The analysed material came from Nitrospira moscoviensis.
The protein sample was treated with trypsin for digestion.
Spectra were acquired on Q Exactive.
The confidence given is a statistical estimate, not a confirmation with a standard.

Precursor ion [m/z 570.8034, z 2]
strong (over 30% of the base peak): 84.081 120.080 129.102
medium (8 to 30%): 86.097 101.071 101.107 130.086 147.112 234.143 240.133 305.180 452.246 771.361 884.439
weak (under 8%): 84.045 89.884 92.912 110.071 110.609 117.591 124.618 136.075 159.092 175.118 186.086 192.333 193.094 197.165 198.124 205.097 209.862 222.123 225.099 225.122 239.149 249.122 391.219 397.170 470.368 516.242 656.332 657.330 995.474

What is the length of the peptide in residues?
10 residues.

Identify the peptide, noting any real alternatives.
KQLDGFFASK (0.99)

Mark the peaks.
- 84.045: imm Q-NH3
- 84.081: imm K-NH3
- 86.097: imm L/I
- 101.071: imm Q
- 101.107: a1
- 120.080: imm F
- 129.102: y1-H2O
- 130.086: y1-NH3
- 147.112: y1
- 234.143: y2
- 239.149: b2-H2O
- 240.133: b2-NH3
- 305.180: y3
- 452.246: y4
- 656.332: y6
- 771.361: y7
- 884.439: y8
- 995.474: y9-NH3

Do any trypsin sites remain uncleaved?
1, after K1.

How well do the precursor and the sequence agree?
The theoretical m/z is 570.8060, which gives an error of -4.6 ppm.